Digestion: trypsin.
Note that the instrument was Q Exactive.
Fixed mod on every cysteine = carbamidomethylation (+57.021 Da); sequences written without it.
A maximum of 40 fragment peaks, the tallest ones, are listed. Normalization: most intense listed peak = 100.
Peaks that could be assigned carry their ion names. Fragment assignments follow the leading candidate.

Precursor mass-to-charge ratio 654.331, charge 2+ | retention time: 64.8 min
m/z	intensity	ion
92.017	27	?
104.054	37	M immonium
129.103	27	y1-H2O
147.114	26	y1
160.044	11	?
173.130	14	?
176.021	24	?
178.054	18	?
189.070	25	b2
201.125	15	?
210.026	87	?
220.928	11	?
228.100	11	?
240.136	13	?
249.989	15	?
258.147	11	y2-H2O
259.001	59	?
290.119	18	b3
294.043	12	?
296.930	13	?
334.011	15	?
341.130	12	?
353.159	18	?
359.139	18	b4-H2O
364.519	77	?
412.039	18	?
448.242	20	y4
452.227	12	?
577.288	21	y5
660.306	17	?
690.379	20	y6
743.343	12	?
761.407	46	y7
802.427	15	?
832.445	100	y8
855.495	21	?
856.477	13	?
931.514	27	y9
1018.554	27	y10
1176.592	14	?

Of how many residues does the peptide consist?
Peptide length = 13 residues.

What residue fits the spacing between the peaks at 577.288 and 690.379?
The gap amounts to 113.091; the matching residue is leucine or isoleucine (L/I) at residue mass 113.084.

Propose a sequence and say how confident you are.
MGTSVAALETAEK
Chance of being right: 99%
Also possible: none in contention

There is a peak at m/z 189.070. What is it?
You are looking at b2 at m/z 189.070, which corresponds to the first 2 residues (MG), charge 1+.

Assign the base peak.
Identity of m/z 832.445: y8 - the last 8 residues (AALETAEK), charge 1+.

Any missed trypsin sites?
Missed sites: 0.